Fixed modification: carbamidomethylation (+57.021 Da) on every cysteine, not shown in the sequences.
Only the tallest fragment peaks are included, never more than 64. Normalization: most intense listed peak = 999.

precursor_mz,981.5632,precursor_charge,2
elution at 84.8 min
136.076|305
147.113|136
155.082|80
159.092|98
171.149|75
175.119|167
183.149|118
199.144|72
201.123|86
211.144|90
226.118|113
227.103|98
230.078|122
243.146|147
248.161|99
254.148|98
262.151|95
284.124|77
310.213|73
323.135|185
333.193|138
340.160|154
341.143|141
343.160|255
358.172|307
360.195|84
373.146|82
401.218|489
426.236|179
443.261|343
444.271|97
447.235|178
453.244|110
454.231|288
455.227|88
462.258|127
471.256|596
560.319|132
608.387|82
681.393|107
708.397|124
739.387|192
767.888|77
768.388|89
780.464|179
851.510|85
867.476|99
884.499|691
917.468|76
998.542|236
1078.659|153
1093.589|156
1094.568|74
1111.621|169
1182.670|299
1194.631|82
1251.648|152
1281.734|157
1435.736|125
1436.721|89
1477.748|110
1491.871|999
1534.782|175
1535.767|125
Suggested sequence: KNDIPIVALNPGGILNWK (high)
Elemental formula: C91H148N24O24 | Calculated mass: 1961.1098 Da | Precursor mass error: +1.0 ppm | Matched intensity: 59% | Backbone bonds with an ion: 12 of 17 | Source protein: NADH:ubiquinone oxidoreductase complex I (Esi_0013_0187, D8LEE1) | Order not shown by the fragments: K1-N2, P5-I6, P11-I14
Marked peaks: 1491.87 [y14]; 884.50 [y8]; 471.26 [b4]; 443.26 [a4]; 358.17 [b3]; 1182.67 [y11]; 454.23 [b4-NH3]; 343.16 [int(NDI)]; 998.54 [y9]; 780.46 [b7]; 447.24 [y3]; 1111.62 [y10]; 1281.73 [y12]; 340.16 [b3-H2O]; 243.15 [b2]; 341.14 [b3-NH3]; 333.19 [y2]; 147.11 [y1]; 560.32 [y4]; 230.08 [int(ND)]; 183.15 [int(IP-CO)]; 226.12 [b2-NH3]; 453.24 [b4-H2O]; 681.39 [b6]; 867.48 [y8-NH3]; 159.09 [imm(W)]; 211.14 [int(IP)]; 155.08 [int(PG)]; 310.21 [int(PIV)]

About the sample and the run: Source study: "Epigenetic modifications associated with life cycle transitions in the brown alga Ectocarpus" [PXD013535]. The origin of the sample is Ectocarpus siliculosus. Proteins were digested with trypsin. Precursors were fragmented using HCD; instrument: Q Exactive HF-X.